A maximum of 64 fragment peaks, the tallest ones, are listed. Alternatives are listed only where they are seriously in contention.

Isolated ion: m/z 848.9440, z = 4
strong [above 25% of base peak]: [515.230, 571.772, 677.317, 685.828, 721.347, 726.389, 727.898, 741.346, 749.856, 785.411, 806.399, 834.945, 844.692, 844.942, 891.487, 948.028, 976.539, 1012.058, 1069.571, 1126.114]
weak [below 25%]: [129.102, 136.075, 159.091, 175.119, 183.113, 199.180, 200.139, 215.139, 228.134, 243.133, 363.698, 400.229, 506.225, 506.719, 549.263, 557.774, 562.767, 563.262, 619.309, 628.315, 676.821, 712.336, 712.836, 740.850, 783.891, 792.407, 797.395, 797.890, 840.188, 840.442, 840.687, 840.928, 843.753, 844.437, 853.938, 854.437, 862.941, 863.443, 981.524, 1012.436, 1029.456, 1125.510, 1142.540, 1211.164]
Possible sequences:
* QVSHHYGYGLLDAGLLVDTARTWLPTQPQR (confidence 99%)
Modifications: none; Formula: C153H234N44O44; Calculated mass: 3391.7426 Da; Share of listed intensity explained: 91%; Bond coverage: 15 of 29; Residues whose order the peaks leave open: Q1-V2, S3-Y8, T19-L24, P25-Q27, P28-Q29
Fragment matches: {"immonium Y": 136.075, "immonium W": 159.091, "y1": 175.119, "a2": 200.139, "b2": 228.134, "y6 2+": 363.698, "y3": 400.229, "b9-H2O 2+": 506.225, "b9-NH3 2+": 506.719, "b9 2+": 515.230, "b10-H2O 2+": 562.767, "b10-NH3 2+": 563.262, "b10 2+": 571.772, "b11-H2O 2+": 619.309, "b11 2+": 628.315, "b12-H2O 2+": 676.821, "b12-NH3 2+": 677.317, "b12 2+": 685.828, "b13-H2O 2+": 712.336, "b13-NH3 2+": 712.836, "b13 2+": 721.347, "y6": 726.389, "y12 2+": 727.898, "b14-H2O 2+": 740.850, "b14-NH3 2+": 741.346, "b14 2+": 749.856, "y13 2+": 785.411, "b15-H2O 2+": 797.395, "b15-NH3 2+": 797.890, "b15 2+": 806.399, "y14 2+": 834.945, "parent-H2O 4+": 844.437, "parent-NH3 4+": 844.692, "parent-NH3 4+ isotope": 844.942, "b16-H2O 2+": 853.938, "b16-H2O 2+ isotope": 854.437, "b16 2+": 862.941, "b16 2+ isotope": 863.443, "y15 2+": 891.487, "y16 2+": 948.028, "y17 2+": 976.539, "y18 2+": 1012.058, "b9-NH3": 1012.436, "b9": 1029.456, "y19 2+": 1069.571, "b10-NH3": 1125.510, "y20 2+": 1126.114, "b10": 1142.540, "y22 2+": 1211.164}

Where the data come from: Experimental condition: run type: standard. Ions fragmented via HCD. The peptides are synthetic standards.